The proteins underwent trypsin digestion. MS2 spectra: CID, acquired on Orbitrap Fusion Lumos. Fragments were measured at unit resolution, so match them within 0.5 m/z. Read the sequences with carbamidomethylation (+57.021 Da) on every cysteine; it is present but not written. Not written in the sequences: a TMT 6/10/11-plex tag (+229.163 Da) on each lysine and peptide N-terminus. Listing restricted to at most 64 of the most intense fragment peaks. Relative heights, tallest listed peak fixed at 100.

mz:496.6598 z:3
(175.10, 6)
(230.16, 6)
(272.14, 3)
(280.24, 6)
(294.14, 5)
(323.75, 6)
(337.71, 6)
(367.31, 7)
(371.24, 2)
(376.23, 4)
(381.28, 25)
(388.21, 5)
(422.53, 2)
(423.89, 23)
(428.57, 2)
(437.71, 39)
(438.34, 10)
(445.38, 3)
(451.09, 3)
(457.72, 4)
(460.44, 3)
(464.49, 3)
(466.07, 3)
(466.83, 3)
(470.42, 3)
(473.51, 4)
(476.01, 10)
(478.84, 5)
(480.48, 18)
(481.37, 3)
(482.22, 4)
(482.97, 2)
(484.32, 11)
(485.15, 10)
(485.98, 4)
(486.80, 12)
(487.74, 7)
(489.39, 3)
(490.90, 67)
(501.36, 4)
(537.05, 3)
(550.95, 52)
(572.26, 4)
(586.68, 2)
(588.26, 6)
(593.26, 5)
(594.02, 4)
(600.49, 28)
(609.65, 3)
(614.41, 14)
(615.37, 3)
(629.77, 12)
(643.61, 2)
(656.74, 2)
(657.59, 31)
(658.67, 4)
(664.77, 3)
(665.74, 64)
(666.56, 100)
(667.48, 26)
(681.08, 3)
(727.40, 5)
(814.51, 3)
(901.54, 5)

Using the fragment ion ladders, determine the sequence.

Precursor m/z 496.6598, charge 3+, neutral mass 1486.958 Da.

The y ions, taken from the C-terminus, build up from water plus a proton (19.018):
y1 175.10: +156.08 = R
y3 388.21: +213.11 = a gap (could be G + R, or N + V, in either order)
y4 501.36: +113.15 = L/I
y5 614.41: +113.05 = L/I
y6 727.40: +112.99 = L/I
y7 814.51: +87.11 = S
y8 901.54: +87.03 = S
From the final y ion to the whole peptide (MH+): 586.42 = K(+229.16) with the terminal +229.16

These singly charged ions give only part of the sequence: KSSLLL{213.11}R. Read L as L or I.

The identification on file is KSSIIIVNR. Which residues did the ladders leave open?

213.11 Da is VN, whose residues add up to 213.111.
The peptide's calculated mass is 1486.960 Da.

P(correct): 0.99
Peak annotations:
| m/z | ion |
|---|---|
| 175.10 | y1 |
| 381.28 | b3²⁺ |
| 388.21 | y3 |
| 437.71 | b4²⁺ |
| 484.32 | y4-NH3 |
| 490.90 | prec-H2O³⁺ |
| 501.36 | y4 |
| 550.95 | b6²⁺ |
| 600.49 | b7²⁺ |
| 614.41 | y5 |
| 615.37 | y5+i |
| 657.59 | b8²⁺ |
| 727.40 | y6 |
| 814.51 | y7 |
| 901.54 | y8 |